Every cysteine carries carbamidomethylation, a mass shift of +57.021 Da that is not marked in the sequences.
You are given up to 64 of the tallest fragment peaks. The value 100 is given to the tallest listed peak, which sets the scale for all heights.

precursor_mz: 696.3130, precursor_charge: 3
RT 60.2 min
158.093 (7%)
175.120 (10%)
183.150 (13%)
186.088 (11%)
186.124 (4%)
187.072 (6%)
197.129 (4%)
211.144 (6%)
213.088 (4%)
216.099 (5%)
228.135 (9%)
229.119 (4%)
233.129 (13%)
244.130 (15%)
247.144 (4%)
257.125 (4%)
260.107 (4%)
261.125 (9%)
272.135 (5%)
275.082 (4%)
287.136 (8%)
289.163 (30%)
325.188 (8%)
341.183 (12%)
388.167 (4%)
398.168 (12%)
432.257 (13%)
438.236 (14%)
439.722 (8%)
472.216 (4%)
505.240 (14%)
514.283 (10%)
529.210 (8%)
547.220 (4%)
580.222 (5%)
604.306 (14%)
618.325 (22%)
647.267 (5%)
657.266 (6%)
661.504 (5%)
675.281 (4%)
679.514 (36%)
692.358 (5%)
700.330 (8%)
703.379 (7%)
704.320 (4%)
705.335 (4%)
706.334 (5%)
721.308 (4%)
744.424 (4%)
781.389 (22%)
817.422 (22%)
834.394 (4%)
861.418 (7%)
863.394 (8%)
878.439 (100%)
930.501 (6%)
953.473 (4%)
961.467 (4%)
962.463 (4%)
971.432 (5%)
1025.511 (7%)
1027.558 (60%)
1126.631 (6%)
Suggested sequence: ETGQMQLNCFPYLTDNR
Posterior probability: 99%
Modifications: only the fixed ones
Calculated monoisotopic mass: 2085.9248 Da
Bond coverage: 9 of 16
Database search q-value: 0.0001
Neutral mass: 2085.917 Da
Marked peaks: 158.09 (y1-NH3); 175.12 (y1); 213.09 (b2-H2O); 272.14 (y2-NH3); 287.14 (TGQ internal); 289.16 (y2); 388.17 (QMQ internal); 398.17 (b4-H2O); 439.72 (y7(2+)); 505.24 (y4); 529.21 (b5-H2O); 547.22 (b5); 618.33 (y5); 657.27 (b6-H2O); 675.28 (b6); 781.39 (y6); 861.42 (y7-NH3); 878.44 (y7); 1025.51 (y8)

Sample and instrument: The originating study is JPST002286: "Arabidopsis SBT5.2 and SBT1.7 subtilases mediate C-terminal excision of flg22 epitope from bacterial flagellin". The protein sample was treated with trypsin for digestion. Instrument: Q Exactive; fragmentation: HCD.